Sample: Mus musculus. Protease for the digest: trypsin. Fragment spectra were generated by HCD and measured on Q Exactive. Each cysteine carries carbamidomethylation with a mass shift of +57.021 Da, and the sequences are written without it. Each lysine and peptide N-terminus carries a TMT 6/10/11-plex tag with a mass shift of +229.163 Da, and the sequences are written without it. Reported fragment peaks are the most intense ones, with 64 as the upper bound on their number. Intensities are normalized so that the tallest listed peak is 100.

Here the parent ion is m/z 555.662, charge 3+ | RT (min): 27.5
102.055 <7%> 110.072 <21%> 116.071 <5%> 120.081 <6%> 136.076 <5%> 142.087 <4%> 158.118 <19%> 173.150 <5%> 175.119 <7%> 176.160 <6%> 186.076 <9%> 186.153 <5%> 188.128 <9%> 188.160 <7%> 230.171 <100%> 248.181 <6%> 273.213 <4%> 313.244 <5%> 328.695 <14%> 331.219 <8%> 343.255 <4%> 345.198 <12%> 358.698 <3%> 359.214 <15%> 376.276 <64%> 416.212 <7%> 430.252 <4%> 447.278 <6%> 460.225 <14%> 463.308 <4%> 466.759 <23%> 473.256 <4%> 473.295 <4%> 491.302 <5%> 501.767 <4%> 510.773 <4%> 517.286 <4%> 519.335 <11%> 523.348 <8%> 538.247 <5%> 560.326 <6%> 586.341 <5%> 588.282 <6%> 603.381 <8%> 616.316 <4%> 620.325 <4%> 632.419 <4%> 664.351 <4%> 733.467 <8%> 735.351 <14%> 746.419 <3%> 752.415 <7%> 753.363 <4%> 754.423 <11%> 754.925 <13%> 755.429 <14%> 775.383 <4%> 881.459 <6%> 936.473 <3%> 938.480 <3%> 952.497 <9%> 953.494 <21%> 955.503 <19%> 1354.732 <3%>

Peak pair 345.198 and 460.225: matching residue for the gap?
The step is 115.027; aspartate (D) has residue mass 115.027 and matches it.

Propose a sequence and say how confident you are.
DDKDTIE(me)K
P(correct): 90%

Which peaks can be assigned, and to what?
376.276: y1+
519.335: y2+
632.419: y3+
733.467: y4+
603.381: y6++
345.198: b1+
460.225: b2+
466.759: b4++
517.286: b5++
230.171: whole tag

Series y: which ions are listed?
y1, y2, y3, y4 and y6.

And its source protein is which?
Ras-related C3 botulinum toxin substrate 1 (Rac1, P63001), residues 121 to 128; the same sequence is also encoded elsewhere (other genes: 1).